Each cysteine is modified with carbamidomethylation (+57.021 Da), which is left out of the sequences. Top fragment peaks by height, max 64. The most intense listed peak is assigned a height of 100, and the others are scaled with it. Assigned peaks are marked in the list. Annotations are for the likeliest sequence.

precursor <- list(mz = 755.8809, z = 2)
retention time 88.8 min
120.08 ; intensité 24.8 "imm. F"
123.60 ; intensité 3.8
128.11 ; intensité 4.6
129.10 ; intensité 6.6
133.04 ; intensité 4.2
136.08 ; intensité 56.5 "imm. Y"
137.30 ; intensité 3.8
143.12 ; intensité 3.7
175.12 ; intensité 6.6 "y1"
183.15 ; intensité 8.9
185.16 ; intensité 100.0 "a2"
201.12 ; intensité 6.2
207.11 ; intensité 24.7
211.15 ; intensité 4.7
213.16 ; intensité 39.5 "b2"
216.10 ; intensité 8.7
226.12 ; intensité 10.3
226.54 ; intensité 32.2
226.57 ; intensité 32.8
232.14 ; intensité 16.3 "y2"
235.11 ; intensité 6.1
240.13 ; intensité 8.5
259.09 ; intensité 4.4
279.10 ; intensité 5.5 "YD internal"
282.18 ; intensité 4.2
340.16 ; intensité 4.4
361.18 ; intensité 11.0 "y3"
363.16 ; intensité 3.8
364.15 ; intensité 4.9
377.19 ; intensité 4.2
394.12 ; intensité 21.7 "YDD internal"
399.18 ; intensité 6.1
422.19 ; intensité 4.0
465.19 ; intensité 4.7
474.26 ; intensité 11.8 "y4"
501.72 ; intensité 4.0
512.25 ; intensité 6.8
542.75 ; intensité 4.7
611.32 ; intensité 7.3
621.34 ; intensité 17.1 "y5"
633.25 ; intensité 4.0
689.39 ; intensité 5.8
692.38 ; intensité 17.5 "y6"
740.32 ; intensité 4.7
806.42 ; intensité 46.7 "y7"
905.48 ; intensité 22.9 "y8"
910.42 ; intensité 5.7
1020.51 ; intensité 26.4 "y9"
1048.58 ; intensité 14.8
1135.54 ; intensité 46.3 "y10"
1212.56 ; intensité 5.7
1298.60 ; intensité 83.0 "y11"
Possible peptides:
* LVYDDVNAFLEGR - 99%
Mods: none
Theoretical neutral mass: 1509.7464 Da
Mass error: +0.6 ppm
Explained intensity: 67%
Bond coverage: 11 of 12
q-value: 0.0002
From protein: Ribonuclease R (rnr, A0AAE5XC99)
Species: Fervidobacterium changbaicum
Neutral mass: 1509.747 Da
Order taken from the database: L1-V2

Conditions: The material is from Fervidobacterium changbaicum. Bead-beating protein extraction, short SDS-PAGE migration, single band excision, cysteine alkylation, trypsin digestion; Exploris 480 data-dependent acquisition, label-free spectral counting. Experimental condition: strain: CBS-1; genome: CP026721. The proteins were cleaved with trypsin. Run on Orbitrap Exploris 480.